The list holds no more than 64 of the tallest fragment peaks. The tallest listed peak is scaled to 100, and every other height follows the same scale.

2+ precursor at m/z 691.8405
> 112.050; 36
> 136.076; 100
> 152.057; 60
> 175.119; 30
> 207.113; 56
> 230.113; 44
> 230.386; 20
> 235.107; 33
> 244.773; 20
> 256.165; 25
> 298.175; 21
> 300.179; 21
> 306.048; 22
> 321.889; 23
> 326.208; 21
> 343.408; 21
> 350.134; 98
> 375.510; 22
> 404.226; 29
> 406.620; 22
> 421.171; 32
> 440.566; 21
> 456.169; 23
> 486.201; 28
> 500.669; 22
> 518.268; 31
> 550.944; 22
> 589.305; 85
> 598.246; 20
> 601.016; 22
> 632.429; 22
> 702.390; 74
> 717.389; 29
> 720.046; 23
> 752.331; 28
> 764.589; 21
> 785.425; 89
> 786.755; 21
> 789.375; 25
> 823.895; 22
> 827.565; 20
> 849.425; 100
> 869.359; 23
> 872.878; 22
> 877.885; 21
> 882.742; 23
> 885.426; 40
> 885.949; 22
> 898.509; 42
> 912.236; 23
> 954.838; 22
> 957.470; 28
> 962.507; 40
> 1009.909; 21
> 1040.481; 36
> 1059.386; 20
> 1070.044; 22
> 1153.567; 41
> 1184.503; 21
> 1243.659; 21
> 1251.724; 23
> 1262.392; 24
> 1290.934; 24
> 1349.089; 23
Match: YADALM[+15.9949]IANTAGR 99%
Mods: oxidation on M6
Formula: C58H95N17O20S
Calculated mass: 1381.6660 Da
Mass error: +0.3 ppm
Backbone bonds with an ion: 9 of 12
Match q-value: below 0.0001
Source protein: Uncharacterized protein (CHLRE_12g522450v5, A8J5T5)
Residues: 658-670
Organism: Chlamydomonas reinhardtii
Measured neutral mass: 1381.666 Da
Fragment assignments:
m/z 175.119: y1
m/z 404.226: y4
m/z 518.268: y5
m/z 589.305: y6
m/z 702.390: y7
m/z 849.425: y8
m/z 962.507: y9
m/z 235.107: b2
m/z 350.134: b3
m/z 421.171: b4
m/z 785.425: y8-CH4SO
m/z 898.509: y9-CH4SO
m/z 207.113: a2
m/z 230.113: int TAG
m/z 136.076: Y immonium

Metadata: Sample origin: Chlamydomonas reinhardtii. The sample: material: soluble secretome of mating gametes; extract: SDS-PAGE gel slice, tryptic digest. Proteins were subjected to digestion with trypsin. Data acquired on Orbitrap Fusion.